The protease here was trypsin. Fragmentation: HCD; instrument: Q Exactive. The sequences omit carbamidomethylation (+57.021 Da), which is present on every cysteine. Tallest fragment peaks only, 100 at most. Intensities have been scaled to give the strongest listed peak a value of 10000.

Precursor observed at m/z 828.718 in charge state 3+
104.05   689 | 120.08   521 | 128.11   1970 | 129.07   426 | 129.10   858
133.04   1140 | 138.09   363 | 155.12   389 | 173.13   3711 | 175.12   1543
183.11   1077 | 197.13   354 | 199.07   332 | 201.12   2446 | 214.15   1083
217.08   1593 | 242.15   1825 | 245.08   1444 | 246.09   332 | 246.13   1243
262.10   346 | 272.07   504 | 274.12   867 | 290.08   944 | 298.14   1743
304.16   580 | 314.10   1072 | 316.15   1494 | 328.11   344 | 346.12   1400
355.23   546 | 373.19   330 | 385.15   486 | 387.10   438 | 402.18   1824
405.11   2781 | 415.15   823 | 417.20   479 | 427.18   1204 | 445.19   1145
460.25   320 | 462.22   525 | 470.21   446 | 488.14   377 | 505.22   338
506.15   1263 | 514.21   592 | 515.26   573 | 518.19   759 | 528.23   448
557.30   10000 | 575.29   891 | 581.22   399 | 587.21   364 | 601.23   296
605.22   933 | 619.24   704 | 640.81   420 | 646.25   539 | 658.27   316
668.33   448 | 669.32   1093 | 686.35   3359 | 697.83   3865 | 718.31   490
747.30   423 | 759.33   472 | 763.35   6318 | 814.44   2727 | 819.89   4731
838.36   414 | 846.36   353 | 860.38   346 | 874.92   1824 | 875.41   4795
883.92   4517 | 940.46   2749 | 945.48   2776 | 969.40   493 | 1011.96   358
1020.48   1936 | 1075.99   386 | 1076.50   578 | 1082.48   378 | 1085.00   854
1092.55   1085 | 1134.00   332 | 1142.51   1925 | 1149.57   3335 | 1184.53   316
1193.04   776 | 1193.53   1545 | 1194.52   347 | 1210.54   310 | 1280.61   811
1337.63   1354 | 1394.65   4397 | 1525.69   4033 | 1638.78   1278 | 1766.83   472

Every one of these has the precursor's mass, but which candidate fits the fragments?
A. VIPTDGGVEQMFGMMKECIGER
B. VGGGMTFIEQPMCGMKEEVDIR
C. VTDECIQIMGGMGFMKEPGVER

Candidate C, VTDECIQIMGGMGFMKEPGVER. Matched ions (b and y): 5 for A, 4 for B and 33 for C.

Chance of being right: 0.99
What each peak is: 557.30 y5 | 763.35 y14^2 | 875.41 y16-NH3^2 | 819.89 y15^2 | 883.92 y16^2 | 1394.65 y13 | 1525.69 y14 | 697.83 y13^2 | 173.13 a2 | 686.35 y6 | 1149.57 y10 | 405.11 internal-DEC | 945.48 y8 | 940.46 y17^2 | 814.44 y7 | 201.12 b2 | 1020.48 y18^2 | 1142.51 y20^2 | 242.15 internal-IQ | 402.18 internal-CIQ | 874.92 y16-H2O^2 | 298.14 b3-H2O | 217.08 internal-TD | 1193.53 y21^2 iso1 | 175.12 y1 | 316.15 b3 | 245.08 internal-DE | 346.12 internal-TDE | 1337.63 y12 | 1638.78 y15 | 506.15 internal-TDEC | 246.13 internal-CI-CO | 427.18 b4-H2O | 445.19 b4 | 133.04 immonium C(cam) | 669.32 y12^2 | 1092.55 y9 | 214.15 internal-IQ-CO | 183.11 b2-H2O | 290.08 internal-EC | 605.22 b5 | 575.29 y10^2 | 274.12 internal-CI | 1085.00 y19^2 | 1280.61 y11 | 1193.04 y21^2 | 518.19 internal-DECI | 104.05 immonium M | 304.16 y2 | 1076.50 y19-NH3^2 | 515.26 internal-CIQI | 355.23 internal-IQI | 120.08 immonium F | 272.07 internal-EC-H2O | 718.31 b6 | 417.20 a4 | 1766.83 y16 | 668.33 y6-H2O | 387.10 internal-DEC-H2O | 640.81 y11^2 | 1075.99 y19-H2O^2 | 1082.48 b20-NH3^2 | 587.21 b5-H2O | 1011.96 y18-NH3^2 | 846.36 b7 | 328.11 internal-TDE-H2O | 199.07 internal-TD-H2O | 246.09 internal-MGG | 1134.00 y20-NH3^2 | 373.19 internal-QIM | 460.25 y4 | 1184.53 y21-NH3^2